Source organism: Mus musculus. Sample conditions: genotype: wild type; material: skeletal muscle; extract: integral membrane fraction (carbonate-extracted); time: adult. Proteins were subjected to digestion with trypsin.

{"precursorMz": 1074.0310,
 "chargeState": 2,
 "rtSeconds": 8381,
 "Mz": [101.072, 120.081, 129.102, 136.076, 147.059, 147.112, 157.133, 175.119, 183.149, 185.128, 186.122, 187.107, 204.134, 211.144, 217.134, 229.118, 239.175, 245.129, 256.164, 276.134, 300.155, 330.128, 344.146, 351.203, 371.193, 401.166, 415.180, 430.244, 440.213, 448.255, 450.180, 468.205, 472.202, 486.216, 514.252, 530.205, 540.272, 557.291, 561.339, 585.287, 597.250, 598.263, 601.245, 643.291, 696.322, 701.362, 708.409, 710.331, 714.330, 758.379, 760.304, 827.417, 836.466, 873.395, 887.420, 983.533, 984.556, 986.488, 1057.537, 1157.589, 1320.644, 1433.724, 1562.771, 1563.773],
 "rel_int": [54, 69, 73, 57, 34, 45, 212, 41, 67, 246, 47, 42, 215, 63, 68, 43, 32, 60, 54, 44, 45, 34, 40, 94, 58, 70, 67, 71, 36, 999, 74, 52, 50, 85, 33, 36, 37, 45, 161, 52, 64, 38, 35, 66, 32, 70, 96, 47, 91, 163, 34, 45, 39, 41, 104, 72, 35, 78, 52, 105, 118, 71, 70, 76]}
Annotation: {"y1": 147.112, "y2": 204.134, "y3": 351.203, "y4": 448.255, "y5": 561.339, "y6": 708.409, "y7": 836.466, "y8": 983.533, "y9": 1157.589, "y10": 1320.644, "y11": 1433.724, "y12": 1562.771, "b2": 185.128, "b3": 256.164, "b4": 371.193, "b5": 486.216, "b6": 585.287, "b7": 714.330, "b8": 827.417, "y1-H2O": 129.102, "y2-H2O": 186.122, "y2-NH3": 187.107, "y4-H2O": 430.244, "b5-H2O": 468.205, "b7-H2O": 696.322, "a2": 157.133, "a6": 557.291, "int(LP-CO)": 183.149, "int(LP)": 211.144, "int(PF-CO)": 217.134, "int(VE)": 229.118, "int(PF)": 245.129, "int(FQ)": 276.134, "int(LAD)": 300.155, "int(DDV)": 330.128, "int(DVE)": 344.146, "int(ADDV)": 401.166, "int(LADD)": 415.180, "int(C[Propionamide]FQ)": 450.180, "int(C[Propionamide]FQF)": 597.250, "imm(Q)": 101.072, "imm(F)": 120.081, "imm(Y)": 136.076, "y12 M+1": 1563.773}
Match: ALADDVELYC[Propionamide]FQFLPFGK
Conf.: very likely
Monoisotopic mass: 2146.0445 Da
Matched intensity: 80%
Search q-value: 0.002
Species: Mus musculus
Order not fixed by the main ion series: A1-L2